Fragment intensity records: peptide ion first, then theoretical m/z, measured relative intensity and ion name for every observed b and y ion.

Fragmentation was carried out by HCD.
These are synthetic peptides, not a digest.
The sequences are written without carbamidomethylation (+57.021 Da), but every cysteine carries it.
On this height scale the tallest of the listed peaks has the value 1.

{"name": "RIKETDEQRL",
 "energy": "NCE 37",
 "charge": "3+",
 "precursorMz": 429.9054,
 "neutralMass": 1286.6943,
 "x": [132.102,199.647,264.169,270.192,288.203,314.692,372.206,398.287,416.262,545.304,628.378,660.331,761.379,890.421,1018.516],
 "h": [0.05,0.02,0.35,0.64,0.16,0.10,0.11,0.71,0.85,1.00,0.11,0.90,0.47,0.11,0.04],
 "assignment": ["y(1)+","b(3)++","b(4)++","b(2)+","y(2)+","b(5)++","b(6)++","b(3)+","y(3)+","y(4)+","b(5)+","y(5)+","y(6)+","y(7)+","y(8)+"]}

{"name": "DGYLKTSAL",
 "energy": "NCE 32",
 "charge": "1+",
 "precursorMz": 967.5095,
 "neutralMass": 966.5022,
 "x": [203.139,336.119,391.219,449.203,519.314,577.298,632.398,678.346,765.378,836.415,852.483],
 "h": [0.03,1.00,0.02,0.26,0.37,0.07,0.07,0.34,0.12,0.12,0.05],
 "assignment": ["y(2)+","b(3)+","y(4)+","b(4)+","y(5)+","b(5)+","y(6)+","b(6)+","b(7)+","b(8)+","y(8)+"]}

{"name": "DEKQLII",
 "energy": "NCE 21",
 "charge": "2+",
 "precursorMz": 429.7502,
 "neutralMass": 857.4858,
 "x": [132.102,245.077,245.186,307.661,364.203,373.172,501.230,614.314,614.424,727.398],
 "h": [0.66,0.05,0.12,0.09,0.13,0.03,0.09,1.00,0.09,0.66],
 "assignment": ["y(1)+","b(2)+","y(2)+","b(5)++","b(6)++","b(3)+","b(4)+","b(5)+","y(5)+","b(6)+"]}

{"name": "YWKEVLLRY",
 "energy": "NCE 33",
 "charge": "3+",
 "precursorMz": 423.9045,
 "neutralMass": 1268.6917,
 "x": [182.081,282.679,304.147,338.182,350.150,451.266,460.782,478.245,544.816,553.821,564.350,607.287,663.419,706.356,792.461,920.556],
 "h": [0.03,0.02,0.02,0.17,0.12,1.00,0.16,0.03,0.03,0.05,0.71,0.20,0.32,0.08,0.68,0.11],
 "assignment": ["y(1)+","y(4)++","b(4)++","y(2)+","b(2)+","y(3)+","y(7)++","b(3)+","b(8)++","y(8)++","y(4)+","b(4)+","y(5)+","b(5)+","y(6)+","y(7)+"]}

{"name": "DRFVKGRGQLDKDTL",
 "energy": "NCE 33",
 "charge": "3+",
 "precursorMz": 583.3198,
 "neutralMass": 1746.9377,
 "x": [132.102,233.150,272.135,352.198,419.204,430.248,458.759,476.271,518.272,522.789,523.285,551.796,579.331,591.298,636.844,646.367,665.378,700.891,703.389,738.912,758.405,808.929],
 "h": [0.26,0.43,0.08,0.02,0.02,0.11,0.03,0.08,0.06,0.06,0.05,0.05,0.25,0.02,1.00,0.09,0.03,0.64,0.03,0.03,0.85,0.06],
 "assignment": ["y(1)+","y(2)+","b(2)+","b(6)++","b(3)+","b(7)++","b(8)++","y(4)+","b(4)+","b(9)++","y(9)++","y(10)++","b(10)++","y(5)+","b(11)++","b(5)+","y(12)++","b(12)++","b(6)+","y(13)++","b(13)++","b(14)++"]}

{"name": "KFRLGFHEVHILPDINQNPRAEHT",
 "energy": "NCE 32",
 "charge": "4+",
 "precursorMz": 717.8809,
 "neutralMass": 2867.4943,
 "x": [120.066,257.124,355.683,417.896,432.272,443.756,464.560,476.733,493.286,508.277,533.755,557.811,563.979,585.636,590.297,618.659,626.341,639.688,647.810,682.374,682.883,696.337,710.358,739.425,749.446,752.879,809.421,824.401,845.465,871.466,877.950,886.505,902.007,917.153,952.460,959.028,1015.547,1066.502,1114.616,1391.666],
 "h": [0.16,0.16,0.03,0.01,0.03,0.15,0.01,0.03,0.03,0.41,0.04,0.38,0.07,0.14,0.16,0.03,1.00,0.04,0.03,0.03,0.64,0.75,0.30,0.67,0.03,0.27,0.07,0.12,0.25,0.23,0.08,0.08,0.05,0.03,0.07,0.08,0.15,0.07,0.14,0.03],
 "assignment": ["y(1)+","y(2)+","y(6)++","b(10)+++","b(3)+","b(7)++","y(12)+++","y(8)++","b(12)+++","b(8)++","y(9)++","b(9)++","b(14)+++","y(15)+++","y(10)++","y(16)+++","b(10)++","b(16)+++","y(11)++","b(17)+++","b(11)++","y(12)++","y(6)+","b(12)++","b(6)+","y(13)++","y(14)++","y(7)+","b(14)++","b(22)+++","y(15)++","b(7)+","b(15)++","b(23)+++","y(8)+","b(16)++","b(8)+","y(9)+","b(9)+","y(12)+"]}

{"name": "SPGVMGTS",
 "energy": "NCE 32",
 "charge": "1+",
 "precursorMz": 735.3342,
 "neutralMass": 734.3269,
 "x": [185.092,207.098,242.114,264.119,341.182,395.159,472.222,529.244,630.292,648.302],
 "h": [0.21,0.05,1.00,0.05,0.83,0.15,0.31,0.08,0.13,0.17],
 "assignment": ["b(2)+","y(2)+","b(3)+","y(3)+","b(4)+","y(4)+","b(5)+","b(6)+","b(7)+","y(7)+"]}

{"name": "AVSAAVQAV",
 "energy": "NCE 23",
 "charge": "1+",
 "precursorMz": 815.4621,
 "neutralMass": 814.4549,
 "x": [118.086,171.113,258.145,317.182,329.182,400.219,416.250,487.287,499.287,558.325,627.346,645.357,698.383],
 "h": [0.01,0.01,0.02,0.28,0.15,0.84,0.22,0.07,1.00,0.07,0.64,0.11,0.99],
 "assignment": ["y(1)+","b(2)+","b(3)+","y(3)+","b(4)+","b(5)+","y(4)+","y(5)+","b(6)+","y(6)+","b(7)+","y(7)+","b(8)+"]}

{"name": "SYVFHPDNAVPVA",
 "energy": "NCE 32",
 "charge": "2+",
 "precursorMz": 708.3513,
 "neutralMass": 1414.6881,
 "x": [189.123,251.103,286.176,350.171,497.239,516.233,634.298,846.378,960.421,1031.458,1130.526],
 "h": [0.12,0.05,1.00,0.06,0.07,0.03,0.39,0.03,0.09,0.60,0.62],
 "assignment": ["y(2)+","b(2)+","y(3)+","b(3)+","b(4)+","b(9)++","b(5)+","b(7)+","b(8)+","b(9)+","b(10)+"]}

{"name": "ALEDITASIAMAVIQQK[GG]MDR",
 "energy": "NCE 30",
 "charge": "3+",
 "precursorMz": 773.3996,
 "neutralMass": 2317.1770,
 "x": [175.119,185.128,290.146,314.171,421.186,429.198,516.766,542.282,566.301,601.819,643.330,663.324,667.339,702.858,759.400,791.383,801.399,802.916,838.435,888.958,919.441,945.500,1003.014,1032.526,1067.535,1131.594,1202.631,1333.672,1404.709,1517.793,1604.825],
 "h": [0.14,0.69,0.08,0.15,0.14,0.57,0.10,0.12,0.06,0.07,0.08,0.25,0.07,0.17,0.11,0.36,0.11,0.17,0.22,0.50,0.77,0.11,0.11,1.00,0.16,0.57,0.51,0.37,0.41,0.04,0.08],
 "assignment": ["y(1)+","b(2)+","y(2)+","b(3)+","y(3)+","b(4)+","y(7)++","b(5)+","y(8)++","y(9)++","b(6)+","y(4)+","y(10)++","y(11)++","y(12)++","y(5)+","b(8)+","y(13)++","y(14)++","y(15)++","y(6)+","y(16)++","y(17)++","y(7)+","y(18)++","y(8)+","y(9)+","y(10)+","y(11)+","y(12)+","y(13)+"]}

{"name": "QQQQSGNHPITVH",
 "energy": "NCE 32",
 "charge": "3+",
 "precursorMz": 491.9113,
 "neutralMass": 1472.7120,
 "x": [156.077,255.145,257.124,283.668,352.198,356.193,385.183,409.219,437.730,481.246,545.275,566.330,609.305,703.389,874.453,961.485],
 "h": [1.00,0.13,0.15,0.21,0.10,0.14,0.04,0.03,0.16,0.41,0.08,0.52,0.04,0.03,0.01,0.04],
 "assignment": ["y(1)+","y(2)+","b(2)+","y(5)++","y(6)++","y(3)+","b(3)+","y(7)++","y(8)++","y(9)++","y(10)++","y(5)+","y(11)++","y(6)+","y(8)+","y(9)+"]}

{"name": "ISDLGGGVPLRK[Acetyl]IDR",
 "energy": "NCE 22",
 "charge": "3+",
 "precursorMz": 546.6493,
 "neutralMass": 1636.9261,
 "x": [201.123,316.150,429.234,470.290,486.256,548.335,576.846,605.357,661.899,719.412,762.928],
 "h": [0.14,0.15,0.07,0.03,0.02,0.05,0.19,1.00,0.25,0.88,0.84],
 "assignment": ["b(2)+","b(3)+","b(4)+","y(7)++","b(5)+","y(9)++","y(10)++","y(11)++","y(12)++","y(13)++","y(14)++"]}

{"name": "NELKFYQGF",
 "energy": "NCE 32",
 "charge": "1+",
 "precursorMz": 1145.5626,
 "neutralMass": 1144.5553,
 "x": [244.093,357.177,485.272,632.340,789.393,795.404,902.477,923.462],
 "h": [1.00,0.90,0.16,0.80,0.35,0.37,0.11,0.14],
 "assignment": ["b(2)+","b(3)+","b(4)+","b(5)+","y(6)+","b(6)+","y(7)+","b(7)+"]}

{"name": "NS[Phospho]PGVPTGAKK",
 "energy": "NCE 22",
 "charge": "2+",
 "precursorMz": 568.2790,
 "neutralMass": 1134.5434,
 "x": [147.113,275.208,282.049,403.266,427.758,436.123,535.191,601.367,700.435,757.457,854.509,861.350,989.445],
 "h": [0.05,0.04,0.46,0.02,0.44,0.03,0.46,1.00,0.03,0.05,0.54,0.02,0.04],
 "assignment": ["y(1)+","y(2)+","b(2)+","y(4)+","y(9)++","b(4)+","b(5)+","y(6)+","y(7)+","y(8)+","y(9)+","b(9)+","b(10)+"]}